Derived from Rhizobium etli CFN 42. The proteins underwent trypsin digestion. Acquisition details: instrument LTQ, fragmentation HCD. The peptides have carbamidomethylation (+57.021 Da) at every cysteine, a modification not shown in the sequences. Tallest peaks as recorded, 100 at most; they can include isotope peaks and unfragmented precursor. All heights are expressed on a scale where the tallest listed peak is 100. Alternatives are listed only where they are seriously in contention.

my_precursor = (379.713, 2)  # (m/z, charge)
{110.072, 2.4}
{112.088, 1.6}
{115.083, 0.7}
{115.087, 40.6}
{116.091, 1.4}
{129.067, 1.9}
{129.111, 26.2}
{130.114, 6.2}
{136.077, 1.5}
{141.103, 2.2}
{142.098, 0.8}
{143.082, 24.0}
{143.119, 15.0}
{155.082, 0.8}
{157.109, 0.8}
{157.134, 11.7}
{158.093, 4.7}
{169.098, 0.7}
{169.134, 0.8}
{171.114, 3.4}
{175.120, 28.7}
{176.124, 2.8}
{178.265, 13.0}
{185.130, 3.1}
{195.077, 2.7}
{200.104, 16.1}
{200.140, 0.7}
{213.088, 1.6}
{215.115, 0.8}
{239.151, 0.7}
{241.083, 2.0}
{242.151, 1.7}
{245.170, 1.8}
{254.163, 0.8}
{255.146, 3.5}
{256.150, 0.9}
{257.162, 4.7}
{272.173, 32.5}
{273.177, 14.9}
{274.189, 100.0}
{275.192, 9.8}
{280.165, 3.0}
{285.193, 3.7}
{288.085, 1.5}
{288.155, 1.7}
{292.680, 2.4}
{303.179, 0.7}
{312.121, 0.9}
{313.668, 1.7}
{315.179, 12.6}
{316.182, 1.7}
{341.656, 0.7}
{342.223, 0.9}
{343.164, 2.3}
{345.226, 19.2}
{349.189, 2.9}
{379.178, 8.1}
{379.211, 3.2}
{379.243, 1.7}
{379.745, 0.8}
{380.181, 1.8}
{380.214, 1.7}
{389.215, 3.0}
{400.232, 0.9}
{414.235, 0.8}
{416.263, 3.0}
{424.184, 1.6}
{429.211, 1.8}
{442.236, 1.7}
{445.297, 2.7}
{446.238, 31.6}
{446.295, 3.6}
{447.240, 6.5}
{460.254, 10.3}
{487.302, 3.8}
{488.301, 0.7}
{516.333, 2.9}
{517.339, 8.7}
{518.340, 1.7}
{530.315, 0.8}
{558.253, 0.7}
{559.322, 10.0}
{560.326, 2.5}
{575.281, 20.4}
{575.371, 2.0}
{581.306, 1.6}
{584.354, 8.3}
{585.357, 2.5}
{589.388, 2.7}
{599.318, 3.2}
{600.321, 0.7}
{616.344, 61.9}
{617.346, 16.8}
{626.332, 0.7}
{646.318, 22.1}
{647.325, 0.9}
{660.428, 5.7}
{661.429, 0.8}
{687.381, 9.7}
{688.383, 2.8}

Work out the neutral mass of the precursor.
757.411 Da, where the mass equals 2 times (m/z − 1.00728).

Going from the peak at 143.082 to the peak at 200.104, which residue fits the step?
They sit 57.022 apart, and that matches glycine (G) (residue mass 57.021).

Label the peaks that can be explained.
112.088 Imm-R-NH3, 115.087 a2, 116.091 a2 isotope, 129.067 internal AG, 143.082 b2, 143.119 internal GL-CO, 157.109 y1-H2O, 158.093 y1-NH3, 171.114 internal GL, 175.120 y1, 176.124 y1 isotope, 200.104 b3, 242.151 internal AGL, 257.162 y2-NH3, 274.189 y2, 275.192 y2 isotope, 280.165 y5 2+, 343.164 internal GLGD, 389.215 y3, 429.211 y4-NH3, 446.238 y4, 447.240 y4 isotope, 559.322 y5, 560.326 y5 isotope, 599.318 y6-NH3, 600.321 y6-NH3 isotope, 616.344 y6, 617.346 y6 isotope, 687.381 y7, 688.383 y7 isotope

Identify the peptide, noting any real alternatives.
{"AAGLGDVR": 0.99}